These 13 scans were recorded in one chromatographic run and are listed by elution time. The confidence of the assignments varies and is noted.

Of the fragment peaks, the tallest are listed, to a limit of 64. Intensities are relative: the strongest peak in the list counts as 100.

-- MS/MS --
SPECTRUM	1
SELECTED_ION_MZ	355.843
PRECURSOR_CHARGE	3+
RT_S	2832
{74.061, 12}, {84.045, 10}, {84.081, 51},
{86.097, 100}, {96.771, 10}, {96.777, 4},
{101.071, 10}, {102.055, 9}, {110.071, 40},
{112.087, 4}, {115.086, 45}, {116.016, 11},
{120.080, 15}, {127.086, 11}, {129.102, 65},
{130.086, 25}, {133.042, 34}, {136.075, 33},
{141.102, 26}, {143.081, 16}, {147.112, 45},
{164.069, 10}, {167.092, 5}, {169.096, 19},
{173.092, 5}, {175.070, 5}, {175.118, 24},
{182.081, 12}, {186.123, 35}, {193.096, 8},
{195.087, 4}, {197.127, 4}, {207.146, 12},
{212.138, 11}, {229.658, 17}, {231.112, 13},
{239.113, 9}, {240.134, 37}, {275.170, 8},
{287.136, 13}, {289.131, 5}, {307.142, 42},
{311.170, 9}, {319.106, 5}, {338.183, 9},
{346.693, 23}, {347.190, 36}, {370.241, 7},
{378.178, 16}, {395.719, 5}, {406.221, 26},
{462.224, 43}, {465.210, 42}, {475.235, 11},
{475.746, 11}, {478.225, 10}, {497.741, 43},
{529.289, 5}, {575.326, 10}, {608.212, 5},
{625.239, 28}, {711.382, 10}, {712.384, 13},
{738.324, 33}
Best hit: AAK[+57.0215]LC[+57.0215]SAC[+57.0215]K [90%]
Matched peaks:
m/z 74.06: y(1)(2+)
m/z 84.08: immonium K-17
m/z 86.10: immonium L/I
m/z 115.09: a(2)
m/z 129.10: y(1)-18
m/z 130.09: y(1)-17
m/z 133.04: immonium C(cam)
m/z 143.08: b(2)
m/z 147.11: y(1)
m/z 212.14: b(4)-18(2+)
m/z 289.13: y(2)-18
m/z 307.14: y(2)
m/z 311.17: b(3)-17
m/z 319.11: int. C[+57.0215]SA
m/z 370.24: int. AK[+57.0215]L
m/z 378.18: y(3)
m/z 462.22: y(7)(2+)
m/z 465.21: y(4)
m/z 497.74: y(8)(2+)
m/z 608.21: y(5)-17
m/z 625.24: y(5)
m/z 738.32: y(6)

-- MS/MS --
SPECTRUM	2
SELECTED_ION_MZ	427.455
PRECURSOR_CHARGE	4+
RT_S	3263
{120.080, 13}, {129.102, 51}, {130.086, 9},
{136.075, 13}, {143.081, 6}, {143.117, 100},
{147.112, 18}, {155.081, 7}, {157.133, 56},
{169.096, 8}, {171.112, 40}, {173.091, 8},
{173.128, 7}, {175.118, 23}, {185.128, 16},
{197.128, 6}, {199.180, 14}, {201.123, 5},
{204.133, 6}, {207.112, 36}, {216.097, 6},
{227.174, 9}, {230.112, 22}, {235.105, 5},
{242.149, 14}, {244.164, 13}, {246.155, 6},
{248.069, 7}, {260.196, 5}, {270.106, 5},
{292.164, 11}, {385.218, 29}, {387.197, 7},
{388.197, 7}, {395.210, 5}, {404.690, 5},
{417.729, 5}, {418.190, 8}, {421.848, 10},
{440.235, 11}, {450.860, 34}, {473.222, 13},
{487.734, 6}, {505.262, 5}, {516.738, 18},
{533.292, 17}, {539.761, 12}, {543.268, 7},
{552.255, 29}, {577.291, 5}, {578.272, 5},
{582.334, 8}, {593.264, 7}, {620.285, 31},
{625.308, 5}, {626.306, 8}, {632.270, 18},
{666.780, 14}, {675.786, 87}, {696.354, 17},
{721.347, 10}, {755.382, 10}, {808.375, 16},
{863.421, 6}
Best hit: GLAISC[+57.0215]ASHSGSHGHAR selected as M+2 [99%]
Matched peaks:
m/z 143.12: a(2)
m/z 157.13: int. LA-28
m/z 171.11: b(2)
m/z 173.13: int. IS-28
m/z 175.12: y(1)
m/z 185.13: int. LA
m/z 201.12: int. IS
m/z 242.15: b(3)
m/z 246.16: y(2)
m/z 248.07: int. SC[+57.0215]
m/z 404.69: y(8)(2+)
m/z 421.85: y(12)(3+)
m/z 440.24: y(4)
m/z 450.86: y(13)(3+)
m/z 473.22: y(9)(2+)
m/z 516.74: y(10)(2+)
m/z 552.26: y(11)(2+)
m/z 577.29: y(5)
m/z 632.27: y(12)(2+)
m/z 666.78: y(13)-18(2+)
m/z 675.79: y(13)(2+)
m/z 721.35: y(7)
m/z 808.38: y(8)

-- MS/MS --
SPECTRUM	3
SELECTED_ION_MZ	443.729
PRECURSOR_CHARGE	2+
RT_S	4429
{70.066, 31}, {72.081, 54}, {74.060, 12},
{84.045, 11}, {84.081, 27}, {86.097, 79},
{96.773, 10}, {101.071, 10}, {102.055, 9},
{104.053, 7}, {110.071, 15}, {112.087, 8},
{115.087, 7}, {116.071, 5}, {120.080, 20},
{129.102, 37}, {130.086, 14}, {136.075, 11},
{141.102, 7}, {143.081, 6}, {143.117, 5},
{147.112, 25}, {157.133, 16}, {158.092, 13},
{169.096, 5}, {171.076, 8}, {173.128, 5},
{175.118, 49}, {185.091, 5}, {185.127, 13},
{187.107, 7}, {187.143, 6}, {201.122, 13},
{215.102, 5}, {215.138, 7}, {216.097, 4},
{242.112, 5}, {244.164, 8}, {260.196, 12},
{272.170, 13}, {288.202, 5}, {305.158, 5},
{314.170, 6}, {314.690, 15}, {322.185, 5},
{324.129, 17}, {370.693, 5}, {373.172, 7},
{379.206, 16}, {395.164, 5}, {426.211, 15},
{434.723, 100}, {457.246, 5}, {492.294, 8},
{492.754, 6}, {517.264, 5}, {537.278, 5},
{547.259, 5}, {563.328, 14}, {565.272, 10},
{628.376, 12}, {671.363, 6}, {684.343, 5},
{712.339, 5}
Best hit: EH[+57.0215]AGLFR [55%]
Matched peaks:
m/z 84.05: immonium E-18
m/z 86.10: immonium L/I
m/z 102.06: a(1)
m/z 110.07: immonium H
m/z 112.09: immonium R-17
m/z 120.08: immonium F
m/z 158.09: y(1)-17
m/z 175.12: y(1)
m/z 305.16: y(2)-17
m/z 322.19: y(2)
m/z 324.13: b(2)
m/z 370.69: y(6)-17(2+)
m/z 379.21: y(6)(2+)
m/z 395.16: b(3)
m/z 434.72: precursor-18(2+)
m/z 492.29: y(4)
m/z 537.28: a(5)
m/z 547.26: b(5)-18
m/z 563.33: y(5)
m/z 565.27: b(5)
m/z 684.34: a(6)
m/z 712.34: b(6)

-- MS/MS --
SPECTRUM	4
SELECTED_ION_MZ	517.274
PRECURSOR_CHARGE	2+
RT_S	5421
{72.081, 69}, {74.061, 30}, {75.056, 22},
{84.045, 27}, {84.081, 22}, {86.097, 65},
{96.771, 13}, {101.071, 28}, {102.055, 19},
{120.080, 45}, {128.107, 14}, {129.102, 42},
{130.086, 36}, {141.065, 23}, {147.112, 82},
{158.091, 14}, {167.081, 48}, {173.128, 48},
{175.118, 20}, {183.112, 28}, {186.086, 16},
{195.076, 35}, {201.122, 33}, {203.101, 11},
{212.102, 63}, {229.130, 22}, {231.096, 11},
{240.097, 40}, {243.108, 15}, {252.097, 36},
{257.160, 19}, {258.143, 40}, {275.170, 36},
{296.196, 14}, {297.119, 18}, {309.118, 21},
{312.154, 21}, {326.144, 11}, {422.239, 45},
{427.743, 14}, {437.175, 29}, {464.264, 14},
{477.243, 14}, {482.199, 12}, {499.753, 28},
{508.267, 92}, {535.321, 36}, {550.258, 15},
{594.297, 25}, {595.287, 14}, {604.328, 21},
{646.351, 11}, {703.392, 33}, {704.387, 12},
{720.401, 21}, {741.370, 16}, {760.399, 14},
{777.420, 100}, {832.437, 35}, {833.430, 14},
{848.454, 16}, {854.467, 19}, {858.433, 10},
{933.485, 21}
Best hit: [+57.0215]-QAGGQLFQK [70%]
Matched peaks:
m/z 84.05: immonium Q-17
m/z 84.08: immonium K-17
m/z 86.10: immonium L/I
m/z 101.07: immonium Q
m/z 120.08: immonium F
m/z 129.10: y(1)-18
m/z 130.09: y(1)-17
m/z 147.11: y(1)
m/z 158.09: a(1)
m/z 186.09: b(1)
m/z 229.13: a(2)
m/z 240.10: b(2)-17
m/z 243.11: int. GGQ
m/z 257.16: y(2)-18
m/z 258.14: y(2)-17
m/z 275.17: y(2)
m/z 297.12: b(3)-17
m/z 422.24: y(3)
m/z 482.20: b(5)-17
m/z 508.27: precursor-18(2+)
m/z 535.32: y(4)
m/z 594.30: b(6)-18
m/z 646.35: y(5)-17
m/z 720.40: y(6)
m/z 741.37: b(7)-18
m/z 760.40: y(7)-17
m/z 777.42: y(7)
m/z 848.45: y(8)

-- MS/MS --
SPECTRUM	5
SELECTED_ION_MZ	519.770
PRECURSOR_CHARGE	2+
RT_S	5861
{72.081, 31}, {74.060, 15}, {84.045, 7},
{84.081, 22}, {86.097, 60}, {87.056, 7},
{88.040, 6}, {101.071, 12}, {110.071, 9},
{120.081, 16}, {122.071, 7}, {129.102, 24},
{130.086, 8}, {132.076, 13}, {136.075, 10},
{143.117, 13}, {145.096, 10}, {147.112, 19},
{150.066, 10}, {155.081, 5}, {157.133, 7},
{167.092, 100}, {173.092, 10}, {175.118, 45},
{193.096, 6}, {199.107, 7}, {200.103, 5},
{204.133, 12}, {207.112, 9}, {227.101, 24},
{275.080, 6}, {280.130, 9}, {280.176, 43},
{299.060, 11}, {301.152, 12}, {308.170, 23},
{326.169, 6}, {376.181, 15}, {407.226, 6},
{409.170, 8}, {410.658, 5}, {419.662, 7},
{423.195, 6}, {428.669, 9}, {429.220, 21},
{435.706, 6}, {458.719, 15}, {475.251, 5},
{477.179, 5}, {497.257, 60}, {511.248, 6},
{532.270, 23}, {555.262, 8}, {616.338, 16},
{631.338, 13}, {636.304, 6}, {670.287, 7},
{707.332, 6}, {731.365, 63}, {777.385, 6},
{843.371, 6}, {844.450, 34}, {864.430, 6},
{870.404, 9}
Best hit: H[+57.0215]IDNVLDR [75%]; alternatively [+57.0215]-HIDNVLDR [15%]
These differ only in where the modification sits.
Matched peaks for the first candidate:
m/z 72.08: immonium V
m/z 86.10: immonium L/I
m/z 87.06: immonium N
m/z 88.04: immonium D
m/z 110.07: immonium H
m/z 167.09: a(1)
m/z 175.12: y(1)
m/z 280.18: a(2)
m/z 308.17: b(2)
m/z 423.20: b(3)
m/z 616.34: y(5)
m/z 636.30: b(5)
m/z 731.37: y(6)
m/z 844.45: y(7)

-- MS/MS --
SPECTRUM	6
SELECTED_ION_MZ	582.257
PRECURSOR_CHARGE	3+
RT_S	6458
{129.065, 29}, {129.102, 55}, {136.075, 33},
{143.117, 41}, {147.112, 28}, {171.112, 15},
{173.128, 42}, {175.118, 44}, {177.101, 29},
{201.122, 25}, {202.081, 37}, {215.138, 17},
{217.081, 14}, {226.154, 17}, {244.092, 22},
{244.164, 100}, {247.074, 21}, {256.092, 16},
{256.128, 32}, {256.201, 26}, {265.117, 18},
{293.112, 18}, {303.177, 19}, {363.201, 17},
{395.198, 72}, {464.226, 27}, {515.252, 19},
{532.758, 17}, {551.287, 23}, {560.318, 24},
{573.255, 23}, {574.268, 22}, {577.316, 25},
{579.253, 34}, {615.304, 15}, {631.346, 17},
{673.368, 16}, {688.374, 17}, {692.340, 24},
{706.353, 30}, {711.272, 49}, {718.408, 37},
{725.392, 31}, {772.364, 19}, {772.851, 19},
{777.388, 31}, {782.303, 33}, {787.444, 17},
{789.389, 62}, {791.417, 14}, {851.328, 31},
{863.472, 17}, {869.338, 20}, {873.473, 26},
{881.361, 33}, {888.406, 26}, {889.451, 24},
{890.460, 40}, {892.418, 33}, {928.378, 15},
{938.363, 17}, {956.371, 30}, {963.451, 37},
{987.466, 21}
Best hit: M[+31.9898]RFEDASSPLM[+15.9949]EQR [85%]
Matched peaks:
m/z 175.12: y(1)
m/z 303.18: y(2)
m/z 363.20: y(6)-64(2+)
m/z 395.20: y(6)(2+)
m/z 515.25: y(4)-64
m/z 579.25: y(4)
m/z 692.34: y(5)
m/z 711.27: b(5)
m/z 725.39: y(6)-64
m/z 772.36: y(6)-17
m/z 782.30: b(6)
m/z 789.39: y(6)
m/z 851.33: b(7)-18
m/z 869.34: b(7)
m/z 928.38: a(8)
m/z 938.36: b(8)-18
m/z 956.37: b(8)
m/z 963.45: y(8)

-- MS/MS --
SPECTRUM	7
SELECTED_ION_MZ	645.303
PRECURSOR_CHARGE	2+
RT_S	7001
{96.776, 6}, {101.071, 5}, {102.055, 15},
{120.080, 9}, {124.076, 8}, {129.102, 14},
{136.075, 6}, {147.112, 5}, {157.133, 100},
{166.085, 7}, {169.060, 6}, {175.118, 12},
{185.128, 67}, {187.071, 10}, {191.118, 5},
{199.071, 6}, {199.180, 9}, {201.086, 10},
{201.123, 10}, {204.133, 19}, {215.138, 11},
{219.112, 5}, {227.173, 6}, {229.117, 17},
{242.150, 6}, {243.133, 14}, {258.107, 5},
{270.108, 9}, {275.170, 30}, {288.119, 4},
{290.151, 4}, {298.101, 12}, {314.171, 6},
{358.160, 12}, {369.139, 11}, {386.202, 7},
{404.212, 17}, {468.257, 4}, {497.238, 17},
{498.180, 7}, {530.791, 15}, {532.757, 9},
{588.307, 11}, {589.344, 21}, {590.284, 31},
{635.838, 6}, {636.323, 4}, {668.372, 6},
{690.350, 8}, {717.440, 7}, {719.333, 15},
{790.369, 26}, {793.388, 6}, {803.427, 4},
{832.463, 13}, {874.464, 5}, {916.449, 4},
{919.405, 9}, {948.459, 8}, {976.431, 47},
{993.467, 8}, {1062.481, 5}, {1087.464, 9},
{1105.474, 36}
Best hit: ALEGEAEWEAK[+57.0215] [45%]; alternatively ALEGEAEWE[+57.0215]AK [20%]
These differ only in where the modification sits.
Matched peaks for the first candidate:
m/z 102.06: immonium E
m/z 157.13: a(2)
m/z 169.06: int. EG-18
m/z 185.13: b(2)
m/z 187.07: int. EG
m/z 201.09: int. EA
m/z 204.13: y(1)
m/z 215.14: int. LE-28
m/z 243.13: int. LE
m/z 258.11: int. GEA
m/z 275.17: y(2)
m/z 314.17: b(3)
m/z 386.20: y(3)-18
m/z 404.21: y(3)
m/z 590.28: y(4)
m/z 719.33: y(5)
m/z 790.37: y(6)
m/z 919.41: y(7)
m/z 976.43: y(8)
m/z 1087.46: y(9)-18
m/z 1105.47: y(9)

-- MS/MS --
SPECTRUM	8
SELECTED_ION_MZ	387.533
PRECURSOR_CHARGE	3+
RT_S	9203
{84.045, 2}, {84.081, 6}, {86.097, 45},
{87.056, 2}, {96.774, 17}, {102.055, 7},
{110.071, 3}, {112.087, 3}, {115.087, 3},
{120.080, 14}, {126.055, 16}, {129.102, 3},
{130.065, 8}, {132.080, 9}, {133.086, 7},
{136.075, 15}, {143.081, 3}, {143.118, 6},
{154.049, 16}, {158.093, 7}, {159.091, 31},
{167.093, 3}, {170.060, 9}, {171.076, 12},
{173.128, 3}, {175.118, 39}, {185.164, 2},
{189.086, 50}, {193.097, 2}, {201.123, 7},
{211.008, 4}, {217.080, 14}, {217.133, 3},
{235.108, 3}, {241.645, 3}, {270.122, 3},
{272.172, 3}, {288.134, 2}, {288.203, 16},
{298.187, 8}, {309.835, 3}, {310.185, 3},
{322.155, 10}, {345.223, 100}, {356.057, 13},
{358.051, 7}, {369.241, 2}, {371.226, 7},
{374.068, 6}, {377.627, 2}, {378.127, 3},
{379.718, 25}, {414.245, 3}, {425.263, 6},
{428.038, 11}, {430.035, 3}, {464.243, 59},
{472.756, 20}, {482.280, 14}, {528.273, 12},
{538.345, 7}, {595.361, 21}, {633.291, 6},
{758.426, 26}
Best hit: SEWYLH[+57.0215]LR [70%]
Matched peaks:
m/z 84.05: immonium E-18
m/z 86.10: immonium L/I
m/z 102.06: immonium E
m/z 110.07: immonium H
m/z 112.09: immonium R-17
m/z 136.08: immonium Y
m/z 158.09: y(1)-17
m/z 159.09: immonium W
m/z 175.12: y(1)
m/z 189.09: a(2)
m/z 217.08: b(2)
m/z 241.65: y(3)(2+)
m/z 288.20: y(2)
m/z 298.19: y(4)(2+)
m/z 379.72: y(5)(2+)
m/z 464.24: y(6)-17(2+)
m/z 472.76: y(6)(2+)
m/z 482.28: y(3)
m/z 528.27: y(7)-18(2+)
m/z 595.36: y(4)
m/z 758.43: y(5)

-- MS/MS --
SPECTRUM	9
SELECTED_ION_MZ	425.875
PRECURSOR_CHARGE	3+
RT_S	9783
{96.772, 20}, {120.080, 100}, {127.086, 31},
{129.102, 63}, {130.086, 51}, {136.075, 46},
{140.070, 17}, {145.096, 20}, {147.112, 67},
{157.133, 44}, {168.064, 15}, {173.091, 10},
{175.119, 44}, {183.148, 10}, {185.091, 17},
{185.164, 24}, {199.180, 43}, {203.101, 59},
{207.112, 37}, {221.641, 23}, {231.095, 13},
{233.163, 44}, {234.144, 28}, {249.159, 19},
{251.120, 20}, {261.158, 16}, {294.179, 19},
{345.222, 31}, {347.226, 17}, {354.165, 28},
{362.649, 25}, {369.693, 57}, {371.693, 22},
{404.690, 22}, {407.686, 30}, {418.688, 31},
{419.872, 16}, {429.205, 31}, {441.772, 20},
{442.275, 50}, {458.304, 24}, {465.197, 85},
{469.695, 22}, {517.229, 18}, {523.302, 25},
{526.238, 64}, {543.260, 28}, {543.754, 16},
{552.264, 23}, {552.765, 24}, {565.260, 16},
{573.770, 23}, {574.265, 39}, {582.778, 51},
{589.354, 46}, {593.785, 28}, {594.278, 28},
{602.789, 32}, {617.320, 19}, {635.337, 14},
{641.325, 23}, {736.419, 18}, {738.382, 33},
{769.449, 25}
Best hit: ATLVIYDDLSK with a calcium ion in place of two protons (+37.947 Da) (unlocalised) [90%]
Matched peaks:
m/z 129.10: y(1)-18
m/z 130.09: y(1)-17
m/z 136.08: immonium Y
m/z 145.10: a(2)
m/z 147.11: y(1)
m/z 173.09: b(2)
m/z 234.14: y(2)
m/z 347.23: y(3)
m/z 419.87: precursor-18(3+)
m/z 543.26: y(9)-18(2+)
m/z 543.75: y(9)-17(2+)
m/z 552.26: y(9)(2+)
m/z 552.77: y(9)(2+) M+1
m/z 593.79: y(10)-18(2+)
m/z 594.28: y(10)-17(2+)
m/z 602.79: y(10)(2+)

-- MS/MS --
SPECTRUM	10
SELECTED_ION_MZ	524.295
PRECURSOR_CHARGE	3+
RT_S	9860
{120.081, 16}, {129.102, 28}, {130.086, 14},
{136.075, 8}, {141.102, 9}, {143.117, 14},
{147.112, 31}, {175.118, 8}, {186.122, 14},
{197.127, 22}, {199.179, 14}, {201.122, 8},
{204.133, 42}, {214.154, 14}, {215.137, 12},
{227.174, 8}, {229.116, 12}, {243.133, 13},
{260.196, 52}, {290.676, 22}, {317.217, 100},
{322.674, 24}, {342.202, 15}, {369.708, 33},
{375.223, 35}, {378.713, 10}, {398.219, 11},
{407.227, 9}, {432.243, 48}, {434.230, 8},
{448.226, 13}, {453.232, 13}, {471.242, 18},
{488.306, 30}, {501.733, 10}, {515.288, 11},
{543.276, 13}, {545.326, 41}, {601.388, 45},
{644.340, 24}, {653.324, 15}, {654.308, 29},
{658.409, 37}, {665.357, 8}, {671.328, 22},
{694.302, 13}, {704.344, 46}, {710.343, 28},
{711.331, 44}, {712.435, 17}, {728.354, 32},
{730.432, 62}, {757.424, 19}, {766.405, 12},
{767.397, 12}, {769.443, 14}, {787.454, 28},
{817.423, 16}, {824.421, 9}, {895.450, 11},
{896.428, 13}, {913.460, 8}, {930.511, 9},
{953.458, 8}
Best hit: QIKDEGIELID[+57.0215]LK [50%]; alternatively QIK[+57.0215]DEGIELIDLK [5%]
These differ only in where the modification sits.
Matched peaks for the first candidate:
m/z 129.10: y(1)-18
m/z 130.09: y(1)-17
m/z 147.11: y(1)
m/z 214.15: a(2)
m/z 260.20: y(2)
m/z 432.24: y(3)
m/z 448.23: b(8)-18(2+)
m/z 545.33: y(4)
m/z 653.32: b(6)-18
m/z 654.31: b(6)-17
m/z 658.41: y(5)
m/z 665.36: y(11)(2+)
m/z 671.33: b(6)
m/z 766.41: b(7)-18
m/z 767.40: b(7)-17
m/z 769.44: y(6)-18
m/z 787.45: y(6)
m/z 895.45: b(8)-18
m/z 896.43: b(8)-17
m/z 913.46: b(8)

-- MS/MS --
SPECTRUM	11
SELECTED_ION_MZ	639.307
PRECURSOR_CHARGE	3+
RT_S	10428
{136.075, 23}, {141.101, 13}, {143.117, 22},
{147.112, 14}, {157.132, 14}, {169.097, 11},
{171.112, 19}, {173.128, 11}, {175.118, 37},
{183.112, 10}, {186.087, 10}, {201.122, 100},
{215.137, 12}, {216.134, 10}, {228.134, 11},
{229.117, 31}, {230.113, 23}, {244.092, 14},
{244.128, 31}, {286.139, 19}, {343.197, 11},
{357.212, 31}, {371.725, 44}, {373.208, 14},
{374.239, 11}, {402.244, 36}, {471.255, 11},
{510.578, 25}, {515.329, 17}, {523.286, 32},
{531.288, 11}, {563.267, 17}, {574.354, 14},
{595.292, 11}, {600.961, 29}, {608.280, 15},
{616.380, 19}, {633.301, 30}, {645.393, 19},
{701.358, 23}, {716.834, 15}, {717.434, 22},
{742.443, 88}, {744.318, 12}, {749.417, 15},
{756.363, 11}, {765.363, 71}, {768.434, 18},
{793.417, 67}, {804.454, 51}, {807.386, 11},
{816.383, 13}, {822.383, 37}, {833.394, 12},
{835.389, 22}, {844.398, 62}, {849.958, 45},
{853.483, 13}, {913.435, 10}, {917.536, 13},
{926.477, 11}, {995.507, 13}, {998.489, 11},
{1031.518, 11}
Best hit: unassigned

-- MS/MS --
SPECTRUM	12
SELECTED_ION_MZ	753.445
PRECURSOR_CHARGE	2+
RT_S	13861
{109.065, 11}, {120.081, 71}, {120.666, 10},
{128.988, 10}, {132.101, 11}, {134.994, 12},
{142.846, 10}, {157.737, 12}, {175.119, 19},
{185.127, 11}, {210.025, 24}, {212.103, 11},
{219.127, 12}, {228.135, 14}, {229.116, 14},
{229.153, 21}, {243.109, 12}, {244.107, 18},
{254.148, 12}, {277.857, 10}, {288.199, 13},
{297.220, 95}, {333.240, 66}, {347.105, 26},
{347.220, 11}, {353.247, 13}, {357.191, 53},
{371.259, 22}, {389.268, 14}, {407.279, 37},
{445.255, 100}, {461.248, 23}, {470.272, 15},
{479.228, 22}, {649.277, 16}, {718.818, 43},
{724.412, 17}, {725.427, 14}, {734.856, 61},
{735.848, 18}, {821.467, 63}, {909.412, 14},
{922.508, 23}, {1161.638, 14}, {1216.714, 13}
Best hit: GWLLLTPPPGLLDL selected as M+1 [99%]
Matched peaks:
m/z 132.10: y(1)
m/z 229.12: y(2)-18
m/z 244.11: b(2)
m/z 357.19: b(3)
m/z 470.27: b(4)
m/z 724.41: y(7)
m/z 821.47: y(8)
m/z 922.51: y(9)

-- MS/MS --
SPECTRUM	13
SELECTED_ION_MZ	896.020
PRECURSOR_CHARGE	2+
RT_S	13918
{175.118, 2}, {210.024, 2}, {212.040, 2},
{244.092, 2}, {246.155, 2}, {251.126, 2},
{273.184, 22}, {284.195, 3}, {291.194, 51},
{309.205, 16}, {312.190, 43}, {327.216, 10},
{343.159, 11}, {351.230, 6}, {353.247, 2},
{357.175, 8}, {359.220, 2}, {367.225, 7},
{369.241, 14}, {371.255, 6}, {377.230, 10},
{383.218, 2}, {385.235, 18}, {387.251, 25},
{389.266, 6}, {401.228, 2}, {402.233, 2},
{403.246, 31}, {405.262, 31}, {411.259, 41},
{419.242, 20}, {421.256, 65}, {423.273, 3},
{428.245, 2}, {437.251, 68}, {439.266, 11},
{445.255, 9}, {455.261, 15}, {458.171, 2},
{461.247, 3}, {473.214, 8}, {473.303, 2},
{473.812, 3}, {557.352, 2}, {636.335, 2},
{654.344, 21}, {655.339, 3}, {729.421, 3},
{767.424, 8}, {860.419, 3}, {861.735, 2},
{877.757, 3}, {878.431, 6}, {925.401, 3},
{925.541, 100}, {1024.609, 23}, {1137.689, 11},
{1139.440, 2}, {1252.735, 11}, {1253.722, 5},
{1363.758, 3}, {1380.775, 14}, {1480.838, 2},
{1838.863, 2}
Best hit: [+27.9949]-IGLVQDLVPVLEQIAR [90%]
Matched peaks:
m/z 175.12: y(1)
m/z 246.16: y(2)
m/z 284.20: a(3)
m/z 312.19: b(3)
m/z 343.16: int. VQD
m/z 357.18: int. QDL
m/z 411.26: b(4)
m/z 636.34: b(6)-18
m/z 654.34: b(6)
m/z 729.42: y(6)
m/z 767.42: b(7)
m/z 925.54: y(8)
m/z 1024.61: y(9)
m/z 1137.69: y(10)
m/z 1363.76: y(12)-17
m/z 1380.78: y(12)

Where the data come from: Experimental condition: organism: Synechococcus; treatment: cyanophage infection. Digestion enzyme: trypsin. MS instrument: Q Exactive | fragmentation: HCD.